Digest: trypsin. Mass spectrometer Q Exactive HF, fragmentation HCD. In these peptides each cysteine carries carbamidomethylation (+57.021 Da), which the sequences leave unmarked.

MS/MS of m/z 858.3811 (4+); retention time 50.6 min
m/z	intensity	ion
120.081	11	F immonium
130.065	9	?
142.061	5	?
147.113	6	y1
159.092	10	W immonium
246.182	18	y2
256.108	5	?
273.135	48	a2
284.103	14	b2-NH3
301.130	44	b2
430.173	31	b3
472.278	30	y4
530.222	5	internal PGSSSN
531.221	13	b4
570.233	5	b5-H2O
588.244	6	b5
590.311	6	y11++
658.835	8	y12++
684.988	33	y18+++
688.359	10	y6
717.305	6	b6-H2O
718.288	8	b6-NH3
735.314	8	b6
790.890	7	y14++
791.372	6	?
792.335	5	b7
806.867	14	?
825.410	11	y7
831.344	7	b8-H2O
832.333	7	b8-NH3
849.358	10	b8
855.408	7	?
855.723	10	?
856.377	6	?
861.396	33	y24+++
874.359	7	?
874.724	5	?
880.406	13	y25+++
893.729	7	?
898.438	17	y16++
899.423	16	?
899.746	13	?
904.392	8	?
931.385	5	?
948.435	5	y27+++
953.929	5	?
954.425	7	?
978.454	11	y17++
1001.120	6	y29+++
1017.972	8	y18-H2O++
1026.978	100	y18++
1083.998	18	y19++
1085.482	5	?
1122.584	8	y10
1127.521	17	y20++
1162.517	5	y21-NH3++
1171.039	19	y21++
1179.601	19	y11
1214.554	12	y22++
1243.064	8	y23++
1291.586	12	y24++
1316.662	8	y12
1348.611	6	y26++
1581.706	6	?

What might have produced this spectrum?
NWETGFGGPGSSSNPCSQTYHGPSIHSEPEVK
Chance of being right: 99%